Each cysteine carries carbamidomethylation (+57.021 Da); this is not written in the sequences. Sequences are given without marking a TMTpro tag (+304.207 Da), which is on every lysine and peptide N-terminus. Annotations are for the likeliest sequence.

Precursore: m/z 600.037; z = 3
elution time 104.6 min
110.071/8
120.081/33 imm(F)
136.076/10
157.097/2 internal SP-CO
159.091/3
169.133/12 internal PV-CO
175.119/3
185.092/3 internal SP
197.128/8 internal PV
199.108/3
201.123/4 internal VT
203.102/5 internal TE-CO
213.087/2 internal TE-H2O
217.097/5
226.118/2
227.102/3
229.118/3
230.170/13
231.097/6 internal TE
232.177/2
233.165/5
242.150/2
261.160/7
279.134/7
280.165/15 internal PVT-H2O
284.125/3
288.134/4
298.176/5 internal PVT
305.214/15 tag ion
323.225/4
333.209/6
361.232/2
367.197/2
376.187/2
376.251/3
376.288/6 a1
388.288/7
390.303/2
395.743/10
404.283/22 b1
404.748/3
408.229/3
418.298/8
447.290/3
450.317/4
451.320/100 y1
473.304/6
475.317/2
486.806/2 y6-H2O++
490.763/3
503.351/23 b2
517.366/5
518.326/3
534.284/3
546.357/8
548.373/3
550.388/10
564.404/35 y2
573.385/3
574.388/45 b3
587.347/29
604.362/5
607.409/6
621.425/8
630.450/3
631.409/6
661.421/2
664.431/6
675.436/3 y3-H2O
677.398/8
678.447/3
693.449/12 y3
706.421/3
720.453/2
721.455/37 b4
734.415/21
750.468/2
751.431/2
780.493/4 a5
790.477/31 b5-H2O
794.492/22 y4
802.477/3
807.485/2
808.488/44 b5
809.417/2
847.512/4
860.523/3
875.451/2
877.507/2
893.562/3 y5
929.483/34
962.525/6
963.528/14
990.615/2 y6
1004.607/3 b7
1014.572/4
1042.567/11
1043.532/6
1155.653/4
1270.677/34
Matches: {"VVAFSPVTELK": "99%"}
Formula: C72[13C]14H142N14[15N]4O22; Calculated monoisotopic mass: 1797.0897 Da; Explained intensity: 54%; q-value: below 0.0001; Protein match: ATP-dependent 6-phosphofructokinase, liver type (Pfkl, P12382); Residues: 716-726; Species: Mus musculus; Neutral mass: 1797.089 Da

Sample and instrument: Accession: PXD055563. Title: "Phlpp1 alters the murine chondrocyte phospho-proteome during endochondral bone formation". The sample was taken from Mus musculus. Conditions of this sample: material: chondrocytes; extract: total protein (unenriched); fraction: 05. The sample was digested using trypsin. Measurements were performed with Orbitrap Fusion Lumos as the instrument.